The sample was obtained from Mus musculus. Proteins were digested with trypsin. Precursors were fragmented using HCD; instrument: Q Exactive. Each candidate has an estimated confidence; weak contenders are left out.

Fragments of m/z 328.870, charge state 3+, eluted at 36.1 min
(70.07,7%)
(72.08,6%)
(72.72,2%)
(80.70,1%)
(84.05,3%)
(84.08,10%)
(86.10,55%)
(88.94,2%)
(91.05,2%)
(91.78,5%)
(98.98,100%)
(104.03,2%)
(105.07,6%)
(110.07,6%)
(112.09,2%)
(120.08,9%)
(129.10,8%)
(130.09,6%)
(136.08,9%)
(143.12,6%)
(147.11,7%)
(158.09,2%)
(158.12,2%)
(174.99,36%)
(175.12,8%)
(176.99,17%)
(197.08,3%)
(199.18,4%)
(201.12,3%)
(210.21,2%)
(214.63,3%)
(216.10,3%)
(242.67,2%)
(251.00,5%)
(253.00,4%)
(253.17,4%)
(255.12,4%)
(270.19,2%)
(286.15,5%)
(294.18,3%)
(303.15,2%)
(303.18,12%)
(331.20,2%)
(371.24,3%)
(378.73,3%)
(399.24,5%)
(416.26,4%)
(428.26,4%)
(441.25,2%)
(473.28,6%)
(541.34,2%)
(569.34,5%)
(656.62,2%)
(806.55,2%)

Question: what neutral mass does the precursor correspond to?
983.588 Da [(m/z − 1.00728) × 3].

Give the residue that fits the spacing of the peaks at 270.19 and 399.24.
Gap of 129.05 observed, consistent with residue mass 129.04 for glutamate (E).

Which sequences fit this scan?
LRELGIQR (very strong)

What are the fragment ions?
ion	m/z
imm. E-H2O	84.05
imm. L/I	86.10
imm. R-NH3	112.09
y1-NH3	158.09
y1	175.12
b2-NH3	253.17
b2	270.19
y2-NH3	286.15
y2	303.18
a3	371.24
b3	399.24
y3	416.26
y4	473.28
b5	569.34

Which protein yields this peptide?
Nuclear protein MDM1 (Mdm1, Q9D067), residues 515 to 522.

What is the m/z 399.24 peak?
At m/z 399.24: b3, corresponding to the first 3 residues (LRE), charge 1+.

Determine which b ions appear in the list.
b2, b3 and b5.